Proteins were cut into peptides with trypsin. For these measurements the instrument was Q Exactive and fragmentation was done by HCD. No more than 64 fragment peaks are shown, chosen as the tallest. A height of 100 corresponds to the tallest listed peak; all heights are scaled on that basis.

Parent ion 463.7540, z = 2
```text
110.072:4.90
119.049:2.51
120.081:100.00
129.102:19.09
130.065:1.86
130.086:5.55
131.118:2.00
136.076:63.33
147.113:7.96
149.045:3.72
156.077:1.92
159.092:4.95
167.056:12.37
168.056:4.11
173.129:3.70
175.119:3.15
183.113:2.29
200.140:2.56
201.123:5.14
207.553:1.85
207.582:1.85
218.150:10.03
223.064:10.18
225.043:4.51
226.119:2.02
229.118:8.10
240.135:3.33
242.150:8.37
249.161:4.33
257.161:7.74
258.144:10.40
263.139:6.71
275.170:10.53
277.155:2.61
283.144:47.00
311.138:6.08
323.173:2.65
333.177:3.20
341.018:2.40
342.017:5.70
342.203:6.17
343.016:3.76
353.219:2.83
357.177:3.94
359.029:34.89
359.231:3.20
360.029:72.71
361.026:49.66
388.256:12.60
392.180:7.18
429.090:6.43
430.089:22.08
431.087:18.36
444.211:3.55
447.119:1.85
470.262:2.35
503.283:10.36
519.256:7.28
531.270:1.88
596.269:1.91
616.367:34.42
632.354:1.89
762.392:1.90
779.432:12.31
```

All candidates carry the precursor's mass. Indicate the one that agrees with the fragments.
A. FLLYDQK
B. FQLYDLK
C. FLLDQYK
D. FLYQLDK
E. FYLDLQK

Result: E, FYLDLQK.

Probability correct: 99%
Fragment annotation: Imm-F = 120.081 | y1-H2O = 129.102 | y1-NH3 = 130.086 | Imm-Y = 136.076 | y1 = 147.113 | int(LD-CO) = 201.123 | int(LD) = 229.118 | int(LQ) = 242.150 | int(YL-CO) = 249.161 | y2-H2O = 257.161 | y2-NH3 = 258.144 | y2 = 275.170 | int(YL) = 277.155 | a2 = 283.144 | b2 = 311.138 | int(LDL) = 342.203 | int(DLQ) = 357.177 | y3 = 388.256 | int(YLD) = 392.180 | int(LDLQ) = 470.262 | y4 = 503.283 | y5 = 616.367 | y6 = 779.432